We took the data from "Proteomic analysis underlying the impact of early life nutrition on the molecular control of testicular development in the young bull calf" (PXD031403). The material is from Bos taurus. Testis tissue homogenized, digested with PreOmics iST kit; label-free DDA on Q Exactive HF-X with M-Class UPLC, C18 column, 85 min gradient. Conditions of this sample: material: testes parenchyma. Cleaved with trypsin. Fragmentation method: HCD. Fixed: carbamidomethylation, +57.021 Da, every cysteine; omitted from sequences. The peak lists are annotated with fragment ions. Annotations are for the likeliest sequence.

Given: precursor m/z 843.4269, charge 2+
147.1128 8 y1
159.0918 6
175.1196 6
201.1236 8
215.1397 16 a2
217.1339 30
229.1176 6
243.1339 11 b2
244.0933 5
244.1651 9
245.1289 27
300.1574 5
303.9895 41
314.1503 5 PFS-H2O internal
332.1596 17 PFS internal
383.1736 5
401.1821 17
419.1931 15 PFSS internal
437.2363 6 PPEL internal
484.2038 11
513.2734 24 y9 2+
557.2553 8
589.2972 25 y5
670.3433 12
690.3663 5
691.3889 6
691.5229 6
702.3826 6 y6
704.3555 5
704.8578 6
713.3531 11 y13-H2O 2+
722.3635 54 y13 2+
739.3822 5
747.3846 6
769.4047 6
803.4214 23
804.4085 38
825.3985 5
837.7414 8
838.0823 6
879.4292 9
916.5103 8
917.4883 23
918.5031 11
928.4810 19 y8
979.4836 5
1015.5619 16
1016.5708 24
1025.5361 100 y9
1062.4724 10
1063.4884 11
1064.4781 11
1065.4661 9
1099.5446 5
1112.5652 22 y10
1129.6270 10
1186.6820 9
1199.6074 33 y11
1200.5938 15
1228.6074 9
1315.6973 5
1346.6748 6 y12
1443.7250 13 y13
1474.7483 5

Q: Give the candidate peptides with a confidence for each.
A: IEPFSSPPELPDVMK
Confidence in the match: 99%

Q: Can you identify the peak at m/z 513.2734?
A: For m/z 513.2734, the assignment is y9 2+: the last 9 residues (PPELPDVMK), charge 2+.

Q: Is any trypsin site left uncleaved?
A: No missed sites.

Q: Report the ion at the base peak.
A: That's y9 at m/z 1025.5361, in other words the last 9 residues (PPELPDVMK), charge 1+.

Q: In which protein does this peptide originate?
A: Elongin-B (LOC132343864, E1BF97), residues 90 to 104 (shared; other genes: 2).